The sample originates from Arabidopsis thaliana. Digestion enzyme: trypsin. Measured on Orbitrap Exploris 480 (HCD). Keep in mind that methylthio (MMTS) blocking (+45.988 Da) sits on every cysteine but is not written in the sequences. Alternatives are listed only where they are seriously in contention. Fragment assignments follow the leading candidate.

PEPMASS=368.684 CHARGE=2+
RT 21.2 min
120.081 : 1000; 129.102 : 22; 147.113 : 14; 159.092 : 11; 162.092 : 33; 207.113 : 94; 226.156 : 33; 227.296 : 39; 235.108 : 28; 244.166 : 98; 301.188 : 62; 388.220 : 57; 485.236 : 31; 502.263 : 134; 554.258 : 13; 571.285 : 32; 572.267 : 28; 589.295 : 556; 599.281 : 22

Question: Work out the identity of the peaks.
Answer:
147.113: y1
244.166: y2
301.188: y3
388.220: y4
502.263: y5
589.295: y6
235.108: b2
129.102: y1-H2O
226.156: y2-H2O
485.236: y5-NH3
571.285: y6-H2O
572.267: y6-NH3
207.113: a2
120.081: imm. F

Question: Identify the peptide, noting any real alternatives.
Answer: FSNSGPK, near certain, 99%

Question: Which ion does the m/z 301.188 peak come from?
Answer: What appears at m/z 301.188 is y3, namely the last 3 residues (GPK), charge 1+.

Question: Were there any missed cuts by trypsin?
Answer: None present.